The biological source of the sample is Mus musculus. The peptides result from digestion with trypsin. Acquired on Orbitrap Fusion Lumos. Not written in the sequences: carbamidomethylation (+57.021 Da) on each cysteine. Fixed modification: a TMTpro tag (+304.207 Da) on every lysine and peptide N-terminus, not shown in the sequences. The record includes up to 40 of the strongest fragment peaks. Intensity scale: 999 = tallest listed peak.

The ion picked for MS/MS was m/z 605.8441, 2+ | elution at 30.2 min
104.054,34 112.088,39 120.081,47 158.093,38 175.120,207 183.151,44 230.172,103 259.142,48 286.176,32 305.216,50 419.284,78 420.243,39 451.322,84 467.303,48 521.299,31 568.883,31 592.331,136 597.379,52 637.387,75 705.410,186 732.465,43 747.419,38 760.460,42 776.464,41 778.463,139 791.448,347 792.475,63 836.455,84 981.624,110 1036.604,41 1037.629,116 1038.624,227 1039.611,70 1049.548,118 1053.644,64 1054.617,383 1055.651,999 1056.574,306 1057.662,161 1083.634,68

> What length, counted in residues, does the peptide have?
8 amino acid residues.

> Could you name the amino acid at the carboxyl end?
Arginine, i.e. R.

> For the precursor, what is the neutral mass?
1209.674 Da, the result of (m/z minus 1.00728) times 2.

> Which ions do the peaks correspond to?
* 175.120 = y1
* 791.448 = y7
* 420.243 = b1
* 592.331 = b3
* 705.410 = b4
* 836.455 = b5
* 158.093 = y1-NH3
* 259.142 = y2-NH3
* 286.176 = int(TAL)
* 104.054 = immonium M
* 112.088 = immonium R-NH3
* 305.216 = cleaved tag

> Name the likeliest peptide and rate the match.
DTALMVTR
Estimated confidence: 0.99
Other candidates: none found

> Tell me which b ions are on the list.
b1, b3, b4 and b5.

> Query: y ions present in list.
y1 and y7.